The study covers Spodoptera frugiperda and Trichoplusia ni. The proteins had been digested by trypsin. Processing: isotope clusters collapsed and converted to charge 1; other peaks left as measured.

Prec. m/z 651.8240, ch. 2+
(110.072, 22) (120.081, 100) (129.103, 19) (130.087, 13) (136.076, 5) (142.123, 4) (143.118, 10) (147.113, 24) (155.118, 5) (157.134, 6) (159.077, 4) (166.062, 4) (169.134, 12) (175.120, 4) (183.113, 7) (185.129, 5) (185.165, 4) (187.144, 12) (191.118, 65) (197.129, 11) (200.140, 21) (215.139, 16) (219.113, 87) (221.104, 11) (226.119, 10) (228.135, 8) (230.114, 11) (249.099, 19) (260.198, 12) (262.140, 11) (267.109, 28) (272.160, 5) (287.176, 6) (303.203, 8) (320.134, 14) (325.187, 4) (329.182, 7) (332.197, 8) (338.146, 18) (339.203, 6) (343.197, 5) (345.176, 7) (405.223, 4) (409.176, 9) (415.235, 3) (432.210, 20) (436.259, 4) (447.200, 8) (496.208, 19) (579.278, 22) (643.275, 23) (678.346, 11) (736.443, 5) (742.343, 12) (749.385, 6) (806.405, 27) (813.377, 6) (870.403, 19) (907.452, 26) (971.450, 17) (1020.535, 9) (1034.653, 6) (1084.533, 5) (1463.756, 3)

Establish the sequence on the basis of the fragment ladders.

For precursor m/z 651.8240 and charge 2+: neutral mass 1301.633 Da.

y ladder (C-terminus first), start = water + proton (19.018):
y1 147.113: +128.095 = K
y2 262.140: +115.027 = D
y3 409.176: +147.036 = M(+15.99)
y4 496.208: +87.032 = S
y5 643.275: +147.067 = F
y6 742.343: +99.068 = V
y7 813.377: +71.034 = A
y8 870.403: +57.026 = G
y9 971.450: +101.047 = T
y10 1084.533: +113.083 = L/I
Intact peptide (MH+) less the final y ion: 218.11 = a gap, perhaps A + F

Reading the b ions from the N-terminus, with a proton (1.007) as the start:
b2 219.113: +218.106 = a gap, perhaps A + F
b3 332.197: +113.084 = L/I

Partial sequence: [218.106]LTGAVFSM(+15.99)DK. L is written for L/I.

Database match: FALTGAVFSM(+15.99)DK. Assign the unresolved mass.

218.106 = FA (calculated 218.106)
The peptide's calculated mass is 1301.633 Da.

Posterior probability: 0.99
Fragment matches:
Imm-F 120.08
y1-H2O 129.10
y1-NH3 130.09
y1 147.11
internal AL-CO 157.13
internal TG 159.08
internal AL 185.13
internal LT-CO 187.14
a2 191.12
internal LT-H2O 197.13
internal LT 215.14
b2 219.11
internal GAV 228.14
internal TGA 230.11
y2 262.14
internal LTG 272.16
internal TGAV 329.18
b3 332.20
internal ALTG 343.20
y3-CH4SO 345.18
y3 409.18
b4-H2O 415.24
y4-CH4SO 432.21
y4 496.21
y5-CH4SO 579.28
y5 643.28
y6-CH4SO 678.35
y6 742.34
y7-CH4SO 749.39
y8-CH4SO 806.41
y7 813.38
y8 870.40
y9-CH4SO 907.45
y9 971.45
y10-CH4SO 1020.54
y10 1084.53